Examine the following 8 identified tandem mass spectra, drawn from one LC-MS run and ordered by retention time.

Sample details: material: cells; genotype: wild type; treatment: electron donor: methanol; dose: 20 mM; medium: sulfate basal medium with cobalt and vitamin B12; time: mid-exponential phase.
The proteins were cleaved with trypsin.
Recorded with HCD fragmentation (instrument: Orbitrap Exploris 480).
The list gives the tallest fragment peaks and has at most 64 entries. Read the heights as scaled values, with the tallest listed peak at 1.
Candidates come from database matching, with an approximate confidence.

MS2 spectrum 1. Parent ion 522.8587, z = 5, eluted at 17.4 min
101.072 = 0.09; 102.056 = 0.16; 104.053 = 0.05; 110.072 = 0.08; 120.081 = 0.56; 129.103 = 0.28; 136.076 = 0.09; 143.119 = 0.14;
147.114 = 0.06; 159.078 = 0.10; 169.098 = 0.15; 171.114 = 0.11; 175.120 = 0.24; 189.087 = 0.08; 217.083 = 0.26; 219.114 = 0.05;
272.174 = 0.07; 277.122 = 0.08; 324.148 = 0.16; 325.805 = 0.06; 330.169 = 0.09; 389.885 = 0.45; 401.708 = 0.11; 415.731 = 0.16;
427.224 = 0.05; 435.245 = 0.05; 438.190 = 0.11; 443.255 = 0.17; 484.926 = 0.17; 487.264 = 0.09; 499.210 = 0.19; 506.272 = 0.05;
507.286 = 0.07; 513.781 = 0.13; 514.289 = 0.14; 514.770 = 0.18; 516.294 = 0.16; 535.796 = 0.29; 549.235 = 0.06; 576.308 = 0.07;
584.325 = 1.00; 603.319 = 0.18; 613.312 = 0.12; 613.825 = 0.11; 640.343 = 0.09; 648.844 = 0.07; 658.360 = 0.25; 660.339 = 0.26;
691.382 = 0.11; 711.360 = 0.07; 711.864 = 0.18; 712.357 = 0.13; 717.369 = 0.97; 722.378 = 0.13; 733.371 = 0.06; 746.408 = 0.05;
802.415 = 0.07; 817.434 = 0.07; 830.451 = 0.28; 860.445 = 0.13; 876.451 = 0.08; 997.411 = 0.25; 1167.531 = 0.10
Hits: {"MAGHLEGEGDVAFEPGQGAGRPGSKR": "90%"}
What each peak is:
- Q immonium, 101.072
- E immonium, 102.056
- M immonium, 104.053
- H immonium, 110.072
- F immonium, 120.081
- y_1+, 175.120
- y_12+++, 389.885
- y_9++, 443.255
- b_10++, 499.210
- y_10++, 507.286
- y_11++, 535.796
- y_12++, 584.325
- y_13++, 648.844
- y_14++, 722.378
- b_10+, 997.411

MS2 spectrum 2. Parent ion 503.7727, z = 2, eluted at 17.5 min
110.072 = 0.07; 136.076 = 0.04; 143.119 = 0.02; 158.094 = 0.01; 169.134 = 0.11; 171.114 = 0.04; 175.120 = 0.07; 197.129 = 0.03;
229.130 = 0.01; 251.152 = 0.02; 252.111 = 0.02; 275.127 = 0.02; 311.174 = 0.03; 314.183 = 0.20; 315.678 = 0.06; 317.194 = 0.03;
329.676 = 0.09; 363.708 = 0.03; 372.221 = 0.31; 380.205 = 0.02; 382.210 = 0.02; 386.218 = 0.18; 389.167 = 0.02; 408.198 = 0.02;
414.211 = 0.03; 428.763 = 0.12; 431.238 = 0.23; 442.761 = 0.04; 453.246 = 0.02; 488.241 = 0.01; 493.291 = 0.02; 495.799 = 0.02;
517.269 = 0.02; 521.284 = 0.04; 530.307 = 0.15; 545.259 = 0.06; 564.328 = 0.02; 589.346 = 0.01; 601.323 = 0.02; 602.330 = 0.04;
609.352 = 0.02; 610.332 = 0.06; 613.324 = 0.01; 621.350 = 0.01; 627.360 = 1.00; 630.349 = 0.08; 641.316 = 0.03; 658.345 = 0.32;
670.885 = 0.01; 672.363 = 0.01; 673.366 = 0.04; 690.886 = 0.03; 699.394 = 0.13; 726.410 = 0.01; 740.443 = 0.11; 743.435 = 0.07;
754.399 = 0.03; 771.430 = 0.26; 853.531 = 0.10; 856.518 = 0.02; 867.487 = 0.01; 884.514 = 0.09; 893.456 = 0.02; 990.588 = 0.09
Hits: {"LGYAVGEAAR": "90%"}
What each peak is:
- Y immonium, 136.076
- a_2+, 143.119
- y_1-NH3+, 158.094
- b_2+, 171.114
- y_1+, 175.120
- y_2-NH3+, 229.130
- y_3+, 317.194
- y_6+, 602.330
- y_7+, 673.366
- y_9+, 893.456
Likely interfering peptide: LGVNHHLIPVNAAR/3 at m/z 504.29, with y_4+ 431.238, b_5+ 521.284, y_5+ 530.307, y_6+ 627.360, b_6+ 658.345, y_7+ 740.443, b_7+ 771.430, y_8+ 853.531, b_8+ 884.514, y_9+ 990.588

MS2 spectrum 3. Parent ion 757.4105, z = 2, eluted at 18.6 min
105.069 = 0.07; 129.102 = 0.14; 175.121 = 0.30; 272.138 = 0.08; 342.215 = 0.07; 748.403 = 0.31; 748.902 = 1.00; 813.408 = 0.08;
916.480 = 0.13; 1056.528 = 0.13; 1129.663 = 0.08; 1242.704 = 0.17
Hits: {"RDNLVSQNEVLAR": "90%"}
What each peak is:
- y_1+, 175.121
- b_2+, 272.138
- y_3-NH3+, 342.215
- precursor-H2O++, 748.403
- precursor-NH3++, 748.902
- b_7+, 813.408
- y_8+, 916.480
- b_9+, 1056.528
- y_11+, 1242.704

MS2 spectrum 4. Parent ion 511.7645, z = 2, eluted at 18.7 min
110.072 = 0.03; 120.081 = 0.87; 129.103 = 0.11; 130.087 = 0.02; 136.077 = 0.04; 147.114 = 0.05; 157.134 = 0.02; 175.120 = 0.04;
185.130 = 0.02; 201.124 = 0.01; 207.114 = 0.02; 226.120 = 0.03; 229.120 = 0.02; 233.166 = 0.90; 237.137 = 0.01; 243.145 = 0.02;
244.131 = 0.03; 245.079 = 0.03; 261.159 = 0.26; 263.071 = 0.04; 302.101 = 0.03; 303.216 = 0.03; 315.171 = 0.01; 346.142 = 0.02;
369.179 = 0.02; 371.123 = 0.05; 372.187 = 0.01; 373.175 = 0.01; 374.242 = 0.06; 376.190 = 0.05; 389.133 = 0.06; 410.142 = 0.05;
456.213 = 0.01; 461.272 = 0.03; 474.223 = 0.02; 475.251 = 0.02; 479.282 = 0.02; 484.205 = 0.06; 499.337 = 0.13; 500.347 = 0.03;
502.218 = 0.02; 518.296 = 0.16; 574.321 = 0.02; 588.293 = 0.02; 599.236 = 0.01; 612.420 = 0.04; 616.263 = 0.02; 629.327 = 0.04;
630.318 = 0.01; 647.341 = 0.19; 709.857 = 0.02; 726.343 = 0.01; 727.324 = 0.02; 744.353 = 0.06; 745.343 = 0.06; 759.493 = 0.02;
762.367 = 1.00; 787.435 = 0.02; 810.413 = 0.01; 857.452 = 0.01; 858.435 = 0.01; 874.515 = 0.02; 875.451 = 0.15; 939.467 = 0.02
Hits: {"FIDEGSLNK": "99%"}
What each peak is:
- F immonium, 120.081
- y_1-H2O+, 129.103
- y_1-NH3+, 130.087
- y_1+, 147.114
- internal-SL, 201.124
- internal-ID, 229.120
- a_2+, 233.166
- y_2-H2O+, 243.145
- y_2-NH3+, 244.131
- internal-DE, 245.079
- b_2+, 261.159
- internal-DEG, 302.101
- y_6-H2O++, 315.171
- internal-GSLN, 372.187
- y_7-NH3++, 373.175
- y_3+, 374.242
- b_3+, 376.190
- internal-DEGS, 389.133
- y_4+, 461.272
- y_5+, 518.296
- y_6-H2O+, 629.327
- y_6-NH3+, 630.318
- y_6+, 647.341
- b_7-H2O+, 744.353
- y_7-NH3+, 745.343
- b_7+, 762.367
- y_8-H2O+, 857.452
- y_8-NH3+, 858.435
- y_8+, 875.451
Likely interfering peptide: M(+15.99)DFLPVKR/2 at m/z 511.28, with y_1+ 175.120, b_2+ 263.071, y_2+ 303.216, b_3+ 410.142, y_4+ 499.337, y_5+ 612.420, y_6+ 759.493, y_7+ 874.515

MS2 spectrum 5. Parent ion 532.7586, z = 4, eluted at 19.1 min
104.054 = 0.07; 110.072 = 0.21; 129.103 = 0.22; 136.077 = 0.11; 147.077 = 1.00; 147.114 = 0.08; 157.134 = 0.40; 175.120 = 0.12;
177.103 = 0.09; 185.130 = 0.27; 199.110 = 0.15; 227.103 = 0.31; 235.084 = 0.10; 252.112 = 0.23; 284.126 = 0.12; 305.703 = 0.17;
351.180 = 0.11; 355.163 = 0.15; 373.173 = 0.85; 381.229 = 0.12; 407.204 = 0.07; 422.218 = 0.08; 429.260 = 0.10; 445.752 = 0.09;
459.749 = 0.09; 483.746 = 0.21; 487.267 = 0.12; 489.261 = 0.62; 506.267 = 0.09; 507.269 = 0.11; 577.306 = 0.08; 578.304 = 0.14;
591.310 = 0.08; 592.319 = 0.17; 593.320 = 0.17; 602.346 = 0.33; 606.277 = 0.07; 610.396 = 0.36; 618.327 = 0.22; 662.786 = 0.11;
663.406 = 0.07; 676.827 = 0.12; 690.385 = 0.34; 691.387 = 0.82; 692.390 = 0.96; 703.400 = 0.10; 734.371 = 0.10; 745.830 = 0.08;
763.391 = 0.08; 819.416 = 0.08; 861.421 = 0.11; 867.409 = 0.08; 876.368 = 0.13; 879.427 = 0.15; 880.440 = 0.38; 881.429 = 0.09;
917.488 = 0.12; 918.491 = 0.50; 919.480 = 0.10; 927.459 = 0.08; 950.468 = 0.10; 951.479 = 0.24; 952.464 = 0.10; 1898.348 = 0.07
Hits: {"NHVAYTGTHDNNTTLGWAR": "99%"}
What each peak is:
- H immonium, 110.072
- Y immonium, 136.077
- y_1+, 175.120
- b_2-NH3+, 235.084
- b_2+, 252.112
- b_3+, 351.180
- b_4+, 422.218
- y_8++, 459.749
- y_4+, 489.261
- y_5+, 602.346
- b_12++, 662.786
- y_6+, 703.400
- y_8+, 918.491

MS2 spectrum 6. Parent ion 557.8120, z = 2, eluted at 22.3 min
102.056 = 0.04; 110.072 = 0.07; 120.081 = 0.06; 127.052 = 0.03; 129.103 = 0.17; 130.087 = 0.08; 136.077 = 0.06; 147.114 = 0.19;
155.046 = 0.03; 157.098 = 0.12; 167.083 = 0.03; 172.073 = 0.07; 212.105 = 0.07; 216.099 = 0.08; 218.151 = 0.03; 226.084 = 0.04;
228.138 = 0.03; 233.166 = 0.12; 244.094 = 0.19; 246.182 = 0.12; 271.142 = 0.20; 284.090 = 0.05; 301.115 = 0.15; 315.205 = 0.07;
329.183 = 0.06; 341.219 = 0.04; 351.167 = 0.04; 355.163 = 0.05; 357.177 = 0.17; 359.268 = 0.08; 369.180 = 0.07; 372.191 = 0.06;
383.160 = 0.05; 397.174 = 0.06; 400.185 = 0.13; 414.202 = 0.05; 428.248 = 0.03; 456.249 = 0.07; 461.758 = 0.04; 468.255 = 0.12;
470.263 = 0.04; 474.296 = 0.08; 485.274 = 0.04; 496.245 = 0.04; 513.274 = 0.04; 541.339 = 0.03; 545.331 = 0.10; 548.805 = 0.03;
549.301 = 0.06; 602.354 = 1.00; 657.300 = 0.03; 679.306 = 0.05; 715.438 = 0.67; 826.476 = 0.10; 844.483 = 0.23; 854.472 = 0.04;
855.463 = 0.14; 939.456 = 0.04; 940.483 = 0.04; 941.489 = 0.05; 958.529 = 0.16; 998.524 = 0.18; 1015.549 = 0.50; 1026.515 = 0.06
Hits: {"VGNELGADIVK": "99%"}
What each peak is:
- E immonium, 102.056
- a_2+, 129.103
- y_1-NH3+, 130.087
- y_1+, 147.114
- b_2+, 157.098
- internal-GN, 172.073
- internal-NE-CO, 216.099
- internal-NE-H2O, 226.084
- internal-NE, 244.094
- y_2+, 246.182
- b_3+, 271.142
- internal-GNE, 301.115
- internal-NEL, 357.177
- y_3+, 359.268
- a_4+, 372.191
- b_4-NH3+, 383.160
- b_4+, 400.185
- internal-GNEL, 414.202
- y_4+, 474.296
- a_5+, 485.274
- b_5-NH3+, 496.245
- b_5+, 513.274
- y_5+, 545.331
- precursor-H2O++, 548.805
- precursor-NH3++, 549.301
- y_6+, 602.354
- y_7+, 715.438
- y_8-H2O+, 826.476
- y_8+, 844.483
- y_9+, 958.529
- y_10-NH3+, 998.524
- y_10+, 1015.549

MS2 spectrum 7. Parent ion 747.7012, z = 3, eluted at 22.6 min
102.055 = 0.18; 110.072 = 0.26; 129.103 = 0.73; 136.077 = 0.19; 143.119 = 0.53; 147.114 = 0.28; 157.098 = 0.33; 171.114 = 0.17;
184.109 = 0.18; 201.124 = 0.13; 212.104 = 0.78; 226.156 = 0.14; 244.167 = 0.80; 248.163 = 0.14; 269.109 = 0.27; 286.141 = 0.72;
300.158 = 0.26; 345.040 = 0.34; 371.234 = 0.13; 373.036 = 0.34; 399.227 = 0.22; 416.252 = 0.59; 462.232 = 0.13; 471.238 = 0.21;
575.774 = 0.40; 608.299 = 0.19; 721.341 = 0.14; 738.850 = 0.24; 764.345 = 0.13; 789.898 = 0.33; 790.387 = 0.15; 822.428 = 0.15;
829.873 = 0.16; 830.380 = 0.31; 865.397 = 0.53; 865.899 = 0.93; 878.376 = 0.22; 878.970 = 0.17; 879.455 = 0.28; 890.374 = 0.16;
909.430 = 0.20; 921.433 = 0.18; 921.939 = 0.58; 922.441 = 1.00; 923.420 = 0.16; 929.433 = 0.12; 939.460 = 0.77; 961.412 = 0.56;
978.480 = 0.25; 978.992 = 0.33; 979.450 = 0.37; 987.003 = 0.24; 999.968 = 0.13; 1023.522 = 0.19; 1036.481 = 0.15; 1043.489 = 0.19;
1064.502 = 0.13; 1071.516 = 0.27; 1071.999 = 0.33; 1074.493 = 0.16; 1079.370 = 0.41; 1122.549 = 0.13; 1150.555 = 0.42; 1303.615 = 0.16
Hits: {"VGEIIAMSHHEKWDGSGYPK": "99%"}
What each peak is:
- E immonium, 102.055
- H immonium, 110.072
- a_2+, 129.103
- Y immonium, 136.077
- y_1+, 147.114
- b_2+, 157.098
- y_2-H2O+, 226.156
- y_2+, 244.167
- b_3+, 286.141
- internal-GEI, 300.158
- a_4+, 371.234
- b_4+, 399.227
- y_14++, 829.873
- y_14++ isotope, 830.380
- y_15++, 865.397
- y_15++ isotope, 865.899
- b_17-NH3++, 909.430
- y_16++, 921.939
- y_16++ isotope, 922.441
- y_17++, 978.480
- y_19++, 1071.516
- y_11+, 1303.615

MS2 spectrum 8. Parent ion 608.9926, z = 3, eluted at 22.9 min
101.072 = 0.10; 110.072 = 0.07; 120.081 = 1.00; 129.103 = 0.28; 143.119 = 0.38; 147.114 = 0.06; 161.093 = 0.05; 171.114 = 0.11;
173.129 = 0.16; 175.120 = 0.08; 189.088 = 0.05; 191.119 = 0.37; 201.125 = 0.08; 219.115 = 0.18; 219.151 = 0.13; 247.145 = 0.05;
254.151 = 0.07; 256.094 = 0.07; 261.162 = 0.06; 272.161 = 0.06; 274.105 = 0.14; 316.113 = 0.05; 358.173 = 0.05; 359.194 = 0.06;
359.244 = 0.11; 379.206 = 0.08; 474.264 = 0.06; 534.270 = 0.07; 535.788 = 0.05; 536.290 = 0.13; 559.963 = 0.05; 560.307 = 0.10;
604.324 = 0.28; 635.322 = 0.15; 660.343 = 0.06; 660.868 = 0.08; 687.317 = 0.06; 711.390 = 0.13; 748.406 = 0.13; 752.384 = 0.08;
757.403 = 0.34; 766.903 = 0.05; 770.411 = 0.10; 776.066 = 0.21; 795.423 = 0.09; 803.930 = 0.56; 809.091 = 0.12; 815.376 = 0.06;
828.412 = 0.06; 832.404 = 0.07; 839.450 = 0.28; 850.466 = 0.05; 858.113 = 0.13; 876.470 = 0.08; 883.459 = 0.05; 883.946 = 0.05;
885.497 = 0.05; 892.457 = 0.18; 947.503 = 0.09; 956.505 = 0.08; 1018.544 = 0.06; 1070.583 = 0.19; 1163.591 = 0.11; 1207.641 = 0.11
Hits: {"FAGQTIHGQKPWDLAR": "99%"}
What each peak is:
- Q immonium, 101.072
- H immonium, 110.072
- F immonium, 120.081
- y_1+, 175.120
- a_2+, 191.119
- b_2+, 219.115
- internal-AGQT, 358.173
- y_3+, 359.244
- y_6++, 379.206
- y_4+, 474.264
- y_9++, 535.788
- y_14+++, 536.290
- y_10++, 604.324
- y_5+, 660.343
- y_11++, 660.868
- y_12++, 711.390
- y_6+, 757.403
- y_13-NH3++, 766.903
- y_14-NH3++, 795.423
- y_14++, 803.930
- y_15++, 839.450
- y_7+, 885.497
- y_9+, 1070.583
- y_10+, 1207.641
Likely interfering peptide: LSAAQITGMQAK/2 at m/z 609.83, with y_1+ 147.114, b_2+ 201.125, b_3+ 272.161, y_5+ 534.270, y_6+ 635.322, y_7+ 748.406, y_8+ 876.470, y_9+ 947.503, y_10+ 1018.544